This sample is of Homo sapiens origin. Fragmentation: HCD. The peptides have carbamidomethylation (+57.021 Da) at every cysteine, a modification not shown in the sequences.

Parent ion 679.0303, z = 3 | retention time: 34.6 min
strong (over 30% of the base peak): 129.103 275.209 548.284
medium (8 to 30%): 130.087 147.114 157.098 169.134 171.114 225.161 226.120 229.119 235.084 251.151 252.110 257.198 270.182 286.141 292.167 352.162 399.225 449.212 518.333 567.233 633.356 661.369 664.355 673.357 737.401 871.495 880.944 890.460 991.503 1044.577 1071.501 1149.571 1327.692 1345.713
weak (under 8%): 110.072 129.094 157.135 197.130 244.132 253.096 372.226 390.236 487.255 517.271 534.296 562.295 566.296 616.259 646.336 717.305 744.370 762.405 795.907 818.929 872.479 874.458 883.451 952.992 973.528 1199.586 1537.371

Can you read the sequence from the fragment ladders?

The precursor m/z of 679.0303 at charge 3+ translates to a neutral mass of 2034.069 Da.

y ions: C-terminus first, starting mass water plus a proton (19.018):
y1 147.114: +128.096 = K
y2 275.209: +128.095 = K
y3 390.236: +115.027 = D
y4 518.333: +128.097 = K
y5 633.356: +115.023 = D
y6 762.405: +129.049 = E
y? 890.460: +128.055 = a gap that fits Q, or A + G (order open)
y? 991.503: +101.043 = T
y? 1149.571: +158.068 = a gap that fits A + S, or G + T (order open)
From the end of the y ladder to the whole peptide (MH+): 885.51 = an open gap

b-ion series, N-terminus onward, starting at 1.007 (a proton):
b2 171.114: +170.107 = a gap that fits A + V, or G + L/I (order open)
b3 270.182: +99.068 = V
b4 399.225: +129.043 = E
b5 562.295: +163.070 = Y
b? 973.528: +411.233 = an open gap
b? 1044.577: +71.049 = A

The complement of y 1149.571 lies 324.22 from b 562.295: an open gap
The complement of y 1149.571 lies 87.02 from b 973.528: S

Result: [170.107]VEY[324.22]SAT[128.055]EDKDKK, incomplete where a mass is shown.

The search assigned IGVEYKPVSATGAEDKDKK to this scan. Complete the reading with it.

170.107 = IG (calculated 170.106)
324.22 = KPV (calculated 324.216)
128.055 = GA (calculated 128.059)
The whole peptide comes to 2034.063 Da, against 2034.069 measured.

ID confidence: 0.99
Ions assigned: 147.114 y(1); 275.209 y(2); 390.236 y(3); 518.333 y(4); 633.356 y(5); 762.405 y(6); 890.460 y(8); 991.503 y(9); 1149.571 y(11); 1345.713 y(13); 673.357 y(13)^2; 737.401 y(14)^2; 818.929 y(15)^2; 883.451 y(16)^2; 171.114 b(2); 270.182 b(3); 399.225 b(4); 562.295 b(5); 973.528 b(9); 1044.577 b(10); 880.944 b(17)^2; 129.103 y(1)-H2O; 130.087 y(1)-NH3; 257.198 y(2)-H2O; 372.226 y(3)-H2O; 251.151 y(4)-NH3^2; 487.255 y(9)-H2O^2; 566.296 y(11)-H2O^2; 1327.692 y(13)-H2O; 664.355 y(13)-H2O^2; 874.458 y(16)-H2O^2; 952.992 y(18)-NH3^2; 534.296 a(5); 157.098 int. GV; 169.134 int. PV-CO; 197.130 int. PV; 229.119 int. VE; 244.132 int. DK; 286.141 int. GVE; 292.167 int. YK